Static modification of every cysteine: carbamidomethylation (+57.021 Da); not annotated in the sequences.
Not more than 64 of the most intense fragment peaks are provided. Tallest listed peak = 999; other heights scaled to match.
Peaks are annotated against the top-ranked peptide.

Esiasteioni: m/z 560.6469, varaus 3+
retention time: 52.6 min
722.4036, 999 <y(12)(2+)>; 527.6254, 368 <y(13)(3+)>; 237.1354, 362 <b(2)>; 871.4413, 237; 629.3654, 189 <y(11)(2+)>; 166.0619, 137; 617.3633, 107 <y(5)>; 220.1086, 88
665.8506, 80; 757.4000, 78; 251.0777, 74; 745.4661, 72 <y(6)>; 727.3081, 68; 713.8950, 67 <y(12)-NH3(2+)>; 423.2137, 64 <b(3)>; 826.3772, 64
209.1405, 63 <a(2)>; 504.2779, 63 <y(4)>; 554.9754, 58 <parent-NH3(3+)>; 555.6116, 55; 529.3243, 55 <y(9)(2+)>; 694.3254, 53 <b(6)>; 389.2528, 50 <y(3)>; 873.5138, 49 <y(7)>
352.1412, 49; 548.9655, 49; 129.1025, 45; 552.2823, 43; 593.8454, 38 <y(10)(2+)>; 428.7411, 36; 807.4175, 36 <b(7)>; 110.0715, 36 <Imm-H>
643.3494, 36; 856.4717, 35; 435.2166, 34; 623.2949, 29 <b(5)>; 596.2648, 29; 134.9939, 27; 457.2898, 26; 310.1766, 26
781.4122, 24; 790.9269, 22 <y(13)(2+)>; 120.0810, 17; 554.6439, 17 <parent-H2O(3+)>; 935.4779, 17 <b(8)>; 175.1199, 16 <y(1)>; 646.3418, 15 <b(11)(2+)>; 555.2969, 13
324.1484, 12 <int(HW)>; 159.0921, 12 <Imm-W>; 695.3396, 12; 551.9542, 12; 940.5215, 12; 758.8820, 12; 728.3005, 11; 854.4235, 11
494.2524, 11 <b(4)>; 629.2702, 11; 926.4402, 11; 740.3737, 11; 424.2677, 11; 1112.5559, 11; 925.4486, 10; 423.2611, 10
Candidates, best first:
1) VHWAEALQKLDTIR - firm
Modified residues: none
Elemental formula: C76H122N22O21
Calculated mass: 1678.9155 Da
Precursor error: +2.0 ppm
Matched intensity: 66%
Observed mass: 1678.919 Da

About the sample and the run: Organism: Homo sapiens. Digested with trypsin. These are HCD spectra.